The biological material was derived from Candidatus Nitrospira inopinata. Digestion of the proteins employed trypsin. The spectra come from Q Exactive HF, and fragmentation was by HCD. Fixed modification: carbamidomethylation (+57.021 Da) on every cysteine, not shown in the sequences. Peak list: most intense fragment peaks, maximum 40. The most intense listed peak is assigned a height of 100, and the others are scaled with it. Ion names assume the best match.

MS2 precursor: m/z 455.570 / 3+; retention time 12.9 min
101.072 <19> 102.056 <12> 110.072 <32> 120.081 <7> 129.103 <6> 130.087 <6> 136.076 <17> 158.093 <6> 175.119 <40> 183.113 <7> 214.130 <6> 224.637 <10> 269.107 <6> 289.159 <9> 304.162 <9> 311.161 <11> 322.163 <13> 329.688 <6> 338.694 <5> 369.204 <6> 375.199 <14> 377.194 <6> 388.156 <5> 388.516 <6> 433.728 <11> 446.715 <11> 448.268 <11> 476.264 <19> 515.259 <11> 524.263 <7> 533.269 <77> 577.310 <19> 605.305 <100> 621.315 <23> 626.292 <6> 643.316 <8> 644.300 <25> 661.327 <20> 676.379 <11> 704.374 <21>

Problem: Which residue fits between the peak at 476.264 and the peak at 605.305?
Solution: The difference is 129.041, which corresponds to glutamate (E), residue mass 129.043.

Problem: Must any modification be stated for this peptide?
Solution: No, nothing to report.

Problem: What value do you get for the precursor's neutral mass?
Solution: 1363.688 Da, obtained as 3 × (m/z − 1.00728).

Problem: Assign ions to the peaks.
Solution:
101.072,imm. Q
102.056,imm. E
136.076,imm. Y
158.093,y1-NH3
175.119,y1
214.130,b2
304.162,y2
322.163,y6-H2O²⁺
375.199,y3
377.194,b3
448.268,a4
476.264,b4
515.259,y5-H2O
533.269,y5
577.310,a5
605.305,b5
643.316,y6-H2O
644.300,y6-NH3
661.327,y6
676.379,a6
704.374,b6

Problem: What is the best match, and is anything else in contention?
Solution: {"GRYVEVQGTAER": "firm"}